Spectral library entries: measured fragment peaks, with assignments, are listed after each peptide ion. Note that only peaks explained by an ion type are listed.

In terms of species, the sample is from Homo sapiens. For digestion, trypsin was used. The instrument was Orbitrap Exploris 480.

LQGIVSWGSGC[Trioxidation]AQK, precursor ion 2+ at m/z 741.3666
698.280(100.0) "y7"
299.173(88.5) "b3"
971.391(86.0) "y9"
242.151(72.1) "b2"
275.172(70.1) "y2"
884.357(55.4) "y8"
147.113(50.0) "y1"
384.262(49.0) "a4"
1070.461(45.5) "y10"
346.210(45.1) "y3"
412.257(38.0) "b4"
258.145(33.7) "y2-NH3"
129.103(28.8) "y1-H2O"
398.242(25.8) "internal QGIV"
681.252(25.1) "y7-NH3"
130.087(21.1) "y1-NH3"
511.326(19.4) "b5"
641.255(18.2) "y6"
483.331(18.2) "a5"
257.162(18.2) "y2-H2O"
497.203(17.7) "y4"
225.124(16.0) "b2-NH3"
954.357(14.7) "y9-NH3"
1240.567(13.9) "y12"
867.336(13.1) "y8-NH3"
101.071(11.8) "Imm-Q"
270.182(11.3) "internal GIV"
680.263(9.9) "y7-H2O"
784.441(8.8) "b7"
Reliability: strong